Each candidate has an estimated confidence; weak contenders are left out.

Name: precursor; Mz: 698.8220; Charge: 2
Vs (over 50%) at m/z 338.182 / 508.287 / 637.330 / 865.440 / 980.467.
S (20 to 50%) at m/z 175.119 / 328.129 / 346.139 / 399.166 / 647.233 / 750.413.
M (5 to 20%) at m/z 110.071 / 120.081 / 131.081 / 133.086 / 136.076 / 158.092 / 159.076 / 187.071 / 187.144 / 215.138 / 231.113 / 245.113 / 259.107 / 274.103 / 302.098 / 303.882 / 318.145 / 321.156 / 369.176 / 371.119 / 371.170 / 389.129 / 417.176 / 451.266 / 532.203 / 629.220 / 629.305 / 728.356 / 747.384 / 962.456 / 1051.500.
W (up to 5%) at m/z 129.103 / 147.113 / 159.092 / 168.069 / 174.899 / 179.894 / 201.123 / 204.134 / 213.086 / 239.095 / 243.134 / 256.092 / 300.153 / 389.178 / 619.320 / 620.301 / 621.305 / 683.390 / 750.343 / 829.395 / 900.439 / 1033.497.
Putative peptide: (pyro)-QFSADDLEGLYR
Probability correct: 99%
Not ruled out: none in contention
Modifications: cyclisation to pyroglutamate on the N-terminus; Molecular formula: C62H89N15O22; Monoisotopic mass: 1395.6307 Da; Mass error: -0.9 ppm; Matched intensity: 85%; Bonds covered: 10 of 11; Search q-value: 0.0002; From protein: Uncharacterized protein (NCAV_1245, A0A2K5ARZ2); Taxon: Candidatus Nitrosocaldus; Precursor neutral mass: 1395.629 Da; Stretches of unproven order: Q1-F2
Peak labels: 175.119 y1; 338.182 y2; 451.266 y3; 508.287 y4; 637.330 y5; 750.413 y6; 865.440 y7; 980.467 y8; 1051.500 y9; 259.107 b2; 346.139 b3; 417.176 b4; 532.203 b5; 647.233 b6; 158.092 y1-NH3; 321.156 y2-NH3; 619.320 y5-H2O; 620.301 y5-NH3; 962.456 y8-H2O; 1033.497 y9-H2O; 328.129 b3-H2O; 399.166 b4-H2O; 629.220 b6-H2O; 231.113 a2; 318.145 a3; 389.178 a4; 131.081 SA-CO internal; 159.076 SA internal; 187.071 AD internal; 215.138 LE-CO internal; 243.134 LE internal; 256.092 SAD-H2O internal; 274.103 SAD internal; 300.153 LEG internal; 302.098 ADD internal; 389.129 SADD internal; 120.081 imm(F); 136.076 imm(Y)

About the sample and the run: Source organism: Candidatus Nitrosocaldus cavascurensis. Proteolytic enzyme: trypsin. The peptides were measured on Q Exactive HF. Multiply charged fragments may be listed at their singly charged m/z, since the data were charge-deconvoluted.